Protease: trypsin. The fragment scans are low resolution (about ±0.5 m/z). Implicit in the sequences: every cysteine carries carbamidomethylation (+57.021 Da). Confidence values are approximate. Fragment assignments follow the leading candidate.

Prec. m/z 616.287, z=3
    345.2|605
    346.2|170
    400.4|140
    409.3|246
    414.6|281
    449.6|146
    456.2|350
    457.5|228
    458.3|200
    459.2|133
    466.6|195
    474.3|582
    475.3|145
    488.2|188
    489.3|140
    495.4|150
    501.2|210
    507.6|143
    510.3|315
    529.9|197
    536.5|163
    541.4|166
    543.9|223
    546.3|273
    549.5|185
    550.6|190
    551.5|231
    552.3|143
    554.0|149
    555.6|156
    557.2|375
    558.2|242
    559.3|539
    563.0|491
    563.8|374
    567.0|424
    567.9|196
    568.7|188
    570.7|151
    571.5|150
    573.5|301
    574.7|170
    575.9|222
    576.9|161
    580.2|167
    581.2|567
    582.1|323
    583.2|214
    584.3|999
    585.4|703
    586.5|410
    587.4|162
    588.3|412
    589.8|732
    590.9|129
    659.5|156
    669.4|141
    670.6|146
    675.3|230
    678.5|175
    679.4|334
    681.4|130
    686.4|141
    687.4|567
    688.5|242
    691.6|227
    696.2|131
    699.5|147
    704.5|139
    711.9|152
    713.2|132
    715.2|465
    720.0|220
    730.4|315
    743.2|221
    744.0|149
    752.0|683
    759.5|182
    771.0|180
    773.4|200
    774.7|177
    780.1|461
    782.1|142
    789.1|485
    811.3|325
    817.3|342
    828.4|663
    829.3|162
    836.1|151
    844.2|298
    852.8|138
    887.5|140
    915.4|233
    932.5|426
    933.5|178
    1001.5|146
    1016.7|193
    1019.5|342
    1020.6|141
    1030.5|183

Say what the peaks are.
345.2 -> y3 | 466.6 -> y8(2+) | 474.3 -> y4 | 475.3 -> y4 M+1 | 510.3 -> y9(2+) | 559.3 -> b11(2+) | 567.0 -> y10(2+) | 687.4 -> b13(2+) | 715.2 -> b7 | 730.4 -> y6 | 752.0 -> b14(2+) | 789.1 -> y14(2+) | 817.3 -> y7 | 828.4 -> b8 | 829.3 -> b8 M+1 | 852.8 -> y15(2+) | 915.4 -> b9 | 932.5 -> y8 | 933.5 -> y8 M+1 | 1019.5 -> y9 | 1020.6 -> y9 M+1 | 1030.5 -> b10

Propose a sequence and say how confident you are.
AAQSNENLSDSQQEPTK
Confidence in the match: very strong
Also possible: n/a

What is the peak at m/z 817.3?
m/z 817.3 represents y7, namely the last 7 residues (SQQEPTK), charge 1+.

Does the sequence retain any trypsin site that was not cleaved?
Count: 0.

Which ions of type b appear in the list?
b7, b8, b9, b10, b11, b13 and b14.

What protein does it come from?
YLP motif-containing protein 1 (Ylpm1, D3YWX2, Mus musculus), residues 894 to 910.